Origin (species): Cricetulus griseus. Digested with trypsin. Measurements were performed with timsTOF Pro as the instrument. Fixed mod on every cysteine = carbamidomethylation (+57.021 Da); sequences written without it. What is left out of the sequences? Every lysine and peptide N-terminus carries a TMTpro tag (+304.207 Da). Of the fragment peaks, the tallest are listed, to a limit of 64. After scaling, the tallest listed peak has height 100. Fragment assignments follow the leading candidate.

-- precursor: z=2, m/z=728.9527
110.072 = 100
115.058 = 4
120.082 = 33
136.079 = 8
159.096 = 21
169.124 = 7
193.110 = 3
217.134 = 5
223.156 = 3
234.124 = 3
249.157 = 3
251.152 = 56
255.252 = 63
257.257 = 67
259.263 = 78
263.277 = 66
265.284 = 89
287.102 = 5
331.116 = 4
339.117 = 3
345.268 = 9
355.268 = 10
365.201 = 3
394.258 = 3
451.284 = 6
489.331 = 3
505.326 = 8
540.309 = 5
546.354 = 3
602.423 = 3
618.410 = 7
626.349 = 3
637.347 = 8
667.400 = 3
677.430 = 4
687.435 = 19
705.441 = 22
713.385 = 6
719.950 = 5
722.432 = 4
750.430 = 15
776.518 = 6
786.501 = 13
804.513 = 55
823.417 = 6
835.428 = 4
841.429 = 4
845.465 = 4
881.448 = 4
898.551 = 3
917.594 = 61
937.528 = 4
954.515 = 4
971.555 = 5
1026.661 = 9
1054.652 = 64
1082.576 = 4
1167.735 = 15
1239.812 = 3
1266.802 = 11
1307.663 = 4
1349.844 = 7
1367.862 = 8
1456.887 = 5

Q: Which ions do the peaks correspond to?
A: 540.309 y5, 505.326 b2 +SI, 618.410 b3 +I, 705.441 b4 +S, 804.513 b5 +V, 917.594 b6 +I, 1054.652 b7 +H, 1167.735 b8 +L, 1266.802 b9 +V, 687.435 b4-H2O, 786.501 b5-H2O, 1349.844 b10-H2O, 776.518 a5, 1026.661 a7, 719.950 p-H2O 2+, 1456.887 p, 110.072 immonium H

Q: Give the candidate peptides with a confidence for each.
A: SIISVIHLVTA
Match confidence: firm, 99%

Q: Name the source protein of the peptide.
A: CDP-diacylglycerol--inositol 3-phosphatidyltransferase (Cdipt, G3I4I8), residues 187 to 197.